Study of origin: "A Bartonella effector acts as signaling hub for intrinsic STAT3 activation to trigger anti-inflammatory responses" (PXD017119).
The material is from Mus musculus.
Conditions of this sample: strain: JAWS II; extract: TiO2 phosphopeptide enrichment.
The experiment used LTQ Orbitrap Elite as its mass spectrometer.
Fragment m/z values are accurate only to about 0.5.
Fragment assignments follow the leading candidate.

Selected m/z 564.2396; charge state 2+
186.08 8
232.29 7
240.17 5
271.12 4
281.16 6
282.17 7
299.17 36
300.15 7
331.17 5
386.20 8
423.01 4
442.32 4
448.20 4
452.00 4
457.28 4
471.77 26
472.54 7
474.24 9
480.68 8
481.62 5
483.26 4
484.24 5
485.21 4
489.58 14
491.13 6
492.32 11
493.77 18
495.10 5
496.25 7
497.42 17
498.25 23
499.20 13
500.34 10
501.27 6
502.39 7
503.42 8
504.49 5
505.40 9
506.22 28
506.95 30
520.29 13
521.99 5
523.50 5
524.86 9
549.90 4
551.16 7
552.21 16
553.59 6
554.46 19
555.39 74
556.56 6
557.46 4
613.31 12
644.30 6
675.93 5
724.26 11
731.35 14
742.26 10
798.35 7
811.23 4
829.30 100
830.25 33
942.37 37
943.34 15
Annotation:
186.08,b2
271.12,a3
281.16,b3-H2O
282.17,b3-NH3
299.17,b3
331.17,y3
386.20,b4
471.77,y8++
498.25,y4 or b5-NH3
555.39,p-H2O++
613.31,y5
644.30,y6-H3PO4
724.26,y6-H2O
731.35,y7-H3PO4
742.26,y6
798.35,b8-H3PO4
811.23,y7-H2O
829.30,y7
830.25,y7 13C
942.37,y8
943.34,y8 13C
Peptide call: NALSEDS[Phospho]VGR (very high)
Modifications: phosphorylation on S7 | Calculated monoisotopic mass: 1126.4656 Da | Mass error: -0.8 ppm | Taxon: Mus musculus